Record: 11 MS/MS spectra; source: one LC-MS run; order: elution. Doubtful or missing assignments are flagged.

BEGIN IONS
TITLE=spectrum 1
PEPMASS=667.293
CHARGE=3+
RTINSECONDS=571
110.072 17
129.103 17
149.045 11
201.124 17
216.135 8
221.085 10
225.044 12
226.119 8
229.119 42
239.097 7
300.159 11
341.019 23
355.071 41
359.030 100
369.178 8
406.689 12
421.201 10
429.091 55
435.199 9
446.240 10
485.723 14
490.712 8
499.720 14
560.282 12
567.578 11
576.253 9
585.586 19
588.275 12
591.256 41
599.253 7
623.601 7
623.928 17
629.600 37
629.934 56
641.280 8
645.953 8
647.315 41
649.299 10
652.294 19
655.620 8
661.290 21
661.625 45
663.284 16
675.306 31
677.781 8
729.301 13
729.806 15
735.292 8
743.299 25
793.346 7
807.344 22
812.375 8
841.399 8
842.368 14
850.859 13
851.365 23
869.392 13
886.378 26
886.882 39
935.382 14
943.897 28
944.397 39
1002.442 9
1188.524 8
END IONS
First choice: IDASKNEEDEGHS[+27.9949]NSSPR, 80%
Ion assignments:
446.240  y(4)
560.282  y(5)
675.306  y(6)
812.375  y(7)
406.689  y(7)++
869.392  y(8)
435.199  y(8)++
499.720  y(9)++
743.299  y(13)++
807.344  y(14)++
850.859  y(15)++
567.578  y(15)+++
886.378  y(16)++
591.256  y(16)+++
943.897  y(17)++
629.600  y(17)+++
229.119  b(2)
300.159  b(3)
1002.442  b(9)
1188.524  b(11)
663.284  b(12)++
851.365  y(8)-H2O
490.712  y(9)-H2O++
935.382  y(17)-NH3++
369.178  b(4)-H2O
201.124  a(2)
661.290  p-H2O+++
661.625  p-NH3+++
110.072  Imm-H
629.934  y(17)+++ isotope
886.882  y(16)++ isotope
944.397  y(17)++ isotope

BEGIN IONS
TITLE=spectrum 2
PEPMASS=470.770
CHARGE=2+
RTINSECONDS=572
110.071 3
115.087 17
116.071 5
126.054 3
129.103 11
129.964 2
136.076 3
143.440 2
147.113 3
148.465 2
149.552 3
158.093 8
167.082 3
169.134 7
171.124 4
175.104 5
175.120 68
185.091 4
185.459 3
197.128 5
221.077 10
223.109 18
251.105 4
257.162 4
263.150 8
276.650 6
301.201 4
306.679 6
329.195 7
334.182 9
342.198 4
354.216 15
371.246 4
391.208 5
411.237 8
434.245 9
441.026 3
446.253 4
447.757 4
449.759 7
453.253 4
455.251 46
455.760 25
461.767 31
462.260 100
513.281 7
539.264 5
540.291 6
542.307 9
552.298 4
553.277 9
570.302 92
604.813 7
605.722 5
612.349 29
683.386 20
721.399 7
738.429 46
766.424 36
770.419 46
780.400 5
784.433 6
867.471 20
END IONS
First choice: R[+14.0157]SAPSGPVR, 90%
Modified residues: methylation on R1; Elemental formula: C39H69N15O12; Protein's organism: Homo sapiens
Ion assignments:
175.120  y(1)
371.246  y(3)
612.349  y(6)
306.679  y(6)++
683.386  y(7)
342.198  y(7)++
770.419  y(8)
329.195  b(3)
513.281  b(5)
570.302  b(6)
334.182  b(7)++
766.424  b(8)
158.093  y(1)-NH3
257.162  y(2)-NH3
354.216  y(3)-NH3
411.237  y(4)-NH3
553.277  b(6)-NH3
276.650  b(6)-H2O++
301.201  a(3)
542.307  a(6)
738.429  a(8)
461.767  p-H2O++
462.260  p-NH3++
167.082  int. PS-H2O
169.134  int. PV-CO
185.091  int. PS
197.128  int. PV

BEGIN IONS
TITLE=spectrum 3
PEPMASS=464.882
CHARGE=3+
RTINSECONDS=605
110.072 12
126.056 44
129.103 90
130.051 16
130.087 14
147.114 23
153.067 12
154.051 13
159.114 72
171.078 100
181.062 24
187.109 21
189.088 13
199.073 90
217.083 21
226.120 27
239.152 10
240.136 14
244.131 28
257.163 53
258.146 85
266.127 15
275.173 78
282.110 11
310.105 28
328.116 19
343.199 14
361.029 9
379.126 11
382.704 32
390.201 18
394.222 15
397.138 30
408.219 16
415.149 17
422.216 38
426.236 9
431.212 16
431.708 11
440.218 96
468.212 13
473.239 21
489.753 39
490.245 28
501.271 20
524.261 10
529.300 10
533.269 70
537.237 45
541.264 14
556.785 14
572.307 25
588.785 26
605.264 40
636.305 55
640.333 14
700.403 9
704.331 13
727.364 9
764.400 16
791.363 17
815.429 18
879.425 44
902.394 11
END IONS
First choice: ESE[-18.0106]SVDKVM[+15.9949]DQK, 60% / ES[-18.0106]ESVDKVM[+15.9949]DQK, 15% / ESES[-18.0106]VDKVM[+15.9949]DQK, 10%
Protein's organism: Homo sapiens
Ion assignments (best match):
147.114  y(1)
275.173  y(2)
390.201  y(3)
537.237  y(4)
636.305  y(5)
764.400  y(6)
382.704  y(6)++
879.425  y(7)
440.218  y(7)++
489.753  y(8)++
533.269  y(9)++
588.785  y(10)++
217.083  b(2)
328.116  b(3)
415.149  b(4)
129.103  y(1)-H2O
130.087  y(1)-NH3
257.163  y(2)-H2O
258.146  y(2)-NH3
473.239  y(4)-CH4SO
572.307  y(5)-CH4SO
700.403  y(6)-CH4SO
815.429  y(7)-CH4SO
408.219  y(7)-CH4SO++
431.212  y(7)-H2O++
431.708  y(7)-NH3++
501.271  y(9)-CH4SO++
524.261  y(9)-H2O++
556.785  y(10)-CH4SO++
199.073  b(2)-H2O
310.105  b(3)-H2O
397.138  b(4)-H2O
189.088  a(2)
159.114  int. SV-CO
187.109  int. SV
244.131  int. DK
343.199  int. VDK

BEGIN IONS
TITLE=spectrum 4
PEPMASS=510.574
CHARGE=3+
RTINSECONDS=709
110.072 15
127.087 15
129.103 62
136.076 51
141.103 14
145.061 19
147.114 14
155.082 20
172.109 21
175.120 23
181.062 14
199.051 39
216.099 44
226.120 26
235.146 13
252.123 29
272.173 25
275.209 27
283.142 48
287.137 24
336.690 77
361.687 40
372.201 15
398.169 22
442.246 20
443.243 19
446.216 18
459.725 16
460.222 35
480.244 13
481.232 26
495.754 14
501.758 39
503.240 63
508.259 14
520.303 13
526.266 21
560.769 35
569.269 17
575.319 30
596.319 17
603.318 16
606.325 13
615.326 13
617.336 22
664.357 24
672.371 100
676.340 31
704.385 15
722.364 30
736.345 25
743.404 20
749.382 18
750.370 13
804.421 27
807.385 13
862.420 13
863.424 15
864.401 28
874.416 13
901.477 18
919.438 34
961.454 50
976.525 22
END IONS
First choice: SQAPGQPGASQW[+15.9949]GSR, 70%
Ion assignments:
175.120  y(1)
736.345  y(6)
807.385  y(7)
864.401  y(8)
961.454  y(9)
481.232  y(9)++
216.099  b(2)
287.137  b(3)
569.269  b(6)
503.240  y(4)-H2O
252.123  y(4)-H2O++
226.120  int. APG
283.142  int. PGQ

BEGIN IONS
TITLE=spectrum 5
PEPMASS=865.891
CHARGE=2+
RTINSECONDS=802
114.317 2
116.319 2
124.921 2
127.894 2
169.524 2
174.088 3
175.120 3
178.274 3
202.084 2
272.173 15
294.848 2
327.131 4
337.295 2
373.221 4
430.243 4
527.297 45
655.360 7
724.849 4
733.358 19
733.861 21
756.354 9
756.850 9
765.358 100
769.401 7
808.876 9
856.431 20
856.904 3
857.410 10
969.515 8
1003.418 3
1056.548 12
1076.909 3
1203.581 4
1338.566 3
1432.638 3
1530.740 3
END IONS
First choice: NSPNN[+0.9840]M[+15.9949]SLSNQPGTPR, 50% / NSPN[+0.9840]NM[+15.9949]SLSNQPGTPR, 45%
Protein's organism: Homo sapiens
Ion assignments (best match):
175.120  y(1)
272.173  y(2)
373.221  y(3)
430.243  y(4)
527.297  y(5)
655.360  y(6)
769.401  y(7)
856.431  y(8)
969.515  y(9)
1056.548  y(10)
1203.581  y(11)
765.358  y(14)++
808.876  y(15)++
202.084  b(2)
733.358  y(14)-CH4SO++
756.354  y(14)-H2O++
756.850  y(14)-NH3++
174.088  a(2)
327.131  int. PNN[+0.9840]
733.861  y(14)-CH4SO++ isotope

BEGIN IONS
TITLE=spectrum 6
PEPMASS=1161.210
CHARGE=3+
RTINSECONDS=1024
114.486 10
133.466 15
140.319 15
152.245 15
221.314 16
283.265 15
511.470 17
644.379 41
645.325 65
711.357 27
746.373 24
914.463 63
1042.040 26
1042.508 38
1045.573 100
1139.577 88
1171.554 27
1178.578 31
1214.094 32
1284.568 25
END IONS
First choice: GGGGGAGEQQQQAGSGAPHTPQTPGQPGAPATPGTAGDK via the M+1 peak, 55%
Ion assignments:
645.325  y(7)
746.373  y(8)
914.463  y(10)
1139.577  y(13)
711.357  y(16)++

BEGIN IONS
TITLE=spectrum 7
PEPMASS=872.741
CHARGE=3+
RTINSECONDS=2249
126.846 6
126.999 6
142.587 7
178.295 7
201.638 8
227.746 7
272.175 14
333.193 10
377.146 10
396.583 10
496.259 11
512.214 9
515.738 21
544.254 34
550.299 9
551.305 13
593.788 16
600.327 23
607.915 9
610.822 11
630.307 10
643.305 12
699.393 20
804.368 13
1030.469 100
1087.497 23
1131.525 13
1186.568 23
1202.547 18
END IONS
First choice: KAEEATEAQEVVEATPEGAC[+57.0215]TE[+14.0157]PR, 35%
Ion assignments:
272.175  y(2)
804.368  y(7)
1030.469  y(9)
515.738  y(9)++
1131.525  y(10)
1202.547  y(11)
630.307  b(6)
1087.497  b(10)
544.254  b(10)++
1186.568  b(11)
593.788  b(11)++
643.305  b(12)++

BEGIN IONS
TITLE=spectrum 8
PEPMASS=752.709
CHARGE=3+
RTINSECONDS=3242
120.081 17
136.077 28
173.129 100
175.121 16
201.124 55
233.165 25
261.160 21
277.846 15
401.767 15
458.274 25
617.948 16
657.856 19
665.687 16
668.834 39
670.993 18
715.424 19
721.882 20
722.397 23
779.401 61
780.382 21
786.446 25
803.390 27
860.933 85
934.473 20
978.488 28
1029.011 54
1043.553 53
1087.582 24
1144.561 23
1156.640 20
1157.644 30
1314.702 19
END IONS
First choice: TVTSFYN[+0.9840]QSAIDAAAEKPSVR, 90% / TVTSFYNQ[+0.9840]SAIDAAAEKPSVR, 5%
Modified residues: deamidation on N7; Elemental formula: C98H154N26O35; Protein's organism: Homo sapiens
Ion assignments (best match):
175.121  y(1)
458.274  y(4)
715.424  y(6)
786.446  y(7)
1043.553  y(10)
1156.640  y(11)
1314.702  y(13)
657.856  y(13)++
721.882  y(14)++
779.401  y(15)++
860.933  y(16)++
934.473  y(17)++
201.124  b(2)
173.129  a(2)
120.081  Imm-F
136.077  Imm-Y

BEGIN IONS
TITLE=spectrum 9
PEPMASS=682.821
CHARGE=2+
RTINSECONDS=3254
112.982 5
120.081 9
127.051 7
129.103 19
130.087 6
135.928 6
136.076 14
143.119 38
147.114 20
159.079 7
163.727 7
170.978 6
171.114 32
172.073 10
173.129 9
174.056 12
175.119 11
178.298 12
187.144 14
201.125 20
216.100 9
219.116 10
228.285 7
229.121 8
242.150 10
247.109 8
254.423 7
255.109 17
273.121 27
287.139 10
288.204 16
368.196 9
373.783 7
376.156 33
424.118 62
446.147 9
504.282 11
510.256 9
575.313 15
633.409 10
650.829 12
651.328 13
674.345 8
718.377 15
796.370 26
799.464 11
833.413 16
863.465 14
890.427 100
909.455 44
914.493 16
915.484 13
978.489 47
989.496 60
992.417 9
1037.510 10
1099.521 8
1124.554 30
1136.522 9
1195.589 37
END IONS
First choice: DLM[+15.9949]VGDE[+14.0157]ASELR, 90%
Modified residues: oxidation on M3 and methylation on E7; Elemental formula: C55H93N15O23S; Protein's organism: Homo sapiens
Ion assignments:
175.119  y(1)
288.204  y(2)
504.282  y(4)
575.313  y(5)
718.377  y(6)
833.413  y(7)
890.427  y(8)
989.496  y(9)
1136.522  y(10)
229.121  b(2)
376.156  b(3)
201.125  a(2)
650.829  p-CH4SO++
651.328  p-CH4SO++ isotope

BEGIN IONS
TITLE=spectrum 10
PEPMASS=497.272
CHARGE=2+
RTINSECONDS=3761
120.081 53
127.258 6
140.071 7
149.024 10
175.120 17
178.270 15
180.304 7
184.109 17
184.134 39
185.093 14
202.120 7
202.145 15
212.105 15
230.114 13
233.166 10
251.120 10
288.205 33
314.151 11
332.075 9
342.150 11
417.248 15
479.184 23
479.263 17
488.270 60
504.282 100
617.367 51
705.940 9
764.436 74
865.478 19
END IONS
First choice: QTFLSEIR, 99%
Modified residues: none; Elemental formula: C44H72N12O14
Ion assignments:
175.120  y(1)
288.205  y(2)
417.248  y(3)
504.282  y(4)
617.367  y(5)
764.436  y(6)
865.478  y(7)
230.114  b(2)
212.105  b(2)-H2O
202.120  a(2)
488.270  p-H2O++
120.081  Imm-F

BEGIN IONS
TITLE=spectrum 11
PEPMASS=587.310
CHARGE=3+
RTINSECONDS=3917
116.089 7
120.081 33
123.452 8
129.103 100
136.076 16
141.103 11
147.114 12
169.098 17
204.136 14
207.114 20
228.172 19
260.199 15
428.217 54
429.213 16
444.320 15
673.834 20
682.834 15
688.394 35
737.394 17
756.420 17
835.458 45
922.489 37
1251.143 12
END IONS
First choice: VKPAPDETSFS[+27.9949]EALLK, 85%
Modified residues: formylation on S11; Elemental formula: C79H126N18O27; Protein's organism: Homo sapiens
Ion assignments:
147.114  y(1)
260.199  y(2)
444.320  y(4)
688.394  y(6)
835.458  y(7)
922.489  y(8)
682.834  y(12)++
228.172  b(2)
737.394  b(7)
129.103  y(1)-H2O
673.834  y(12)-H2O++
141.103  int. PA-CO
169.098  int. PA
120.081  Imm-F

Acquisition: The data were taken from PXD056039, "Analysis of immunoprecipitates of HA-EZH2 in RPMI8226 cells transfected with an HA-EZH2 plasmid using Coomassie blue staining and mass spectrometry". Sample: Homo sapiens. Sample details: strain: RPMI8226; material: myeloma cell line immunoprecipitate; genotype: transfected with HA-EZH2 plasmid; treatment: anti-HA immunoprecipitation (bait HA-EZH2); extract: anti-HA immunoprecipitate, SDS-PAGE gel band, trypsin digest. Enzyme used for proteolysis: trypsin. Spectra from LTQ Orbitrap, fragmentation method HCD.